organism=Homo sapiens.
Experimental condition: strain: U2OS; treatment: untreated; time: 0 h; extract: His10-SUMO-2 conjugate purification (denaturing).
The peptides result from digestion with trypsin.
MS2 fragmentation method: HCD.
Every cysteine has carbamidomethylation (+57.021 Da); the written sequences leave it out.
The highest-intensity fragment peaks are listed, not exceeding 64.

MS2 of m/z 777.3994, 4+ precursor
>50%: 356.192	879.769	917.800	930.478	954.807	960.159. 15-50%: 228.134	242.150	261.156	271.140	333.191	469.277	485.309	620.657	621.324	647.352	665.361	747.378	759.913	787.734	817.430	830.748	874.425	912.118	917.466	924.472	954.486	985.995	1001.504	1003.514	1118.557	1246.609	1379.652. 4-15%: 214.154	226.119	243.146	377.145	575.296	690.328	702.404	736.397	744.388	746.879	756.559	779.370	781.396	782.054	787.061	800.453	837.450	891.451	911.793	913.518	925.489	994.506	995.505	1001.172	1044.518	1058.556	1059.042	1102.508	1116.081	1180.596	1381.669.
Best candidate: NLQLFMENKQPEDDLFDRLNTGILNK at M+1
Estimated confidence: high
Explained intensity: 53%; Organism: Homo sapiens; Order taken from the database: N1-L2, E7-N8, P11-E12, L15-L24, N25-K26
Assigned peaks: 214.154 LQ-CO internal, 226.119 QP internal, 228.134 b2+, 242.150 LQ internal, 243.146 y2-H2O+, 261.156 y2+, 356.192 b3+, 469.277 b4+, 620.657 y16+++, 702.404 y12++, 747.378 b6+, 759.913 y13++, 787.061 y20+++, 817.430 y14++, 830.748 y21+++, 879.769 y22+++, 917.466 y23+++, 917.800 y23+++ isotope, 930.478 y16++, 960.159 y24+++, 985.995 y17-NH3++, 994.506 y17++, 1058.556 y18++, 1118.557 b9+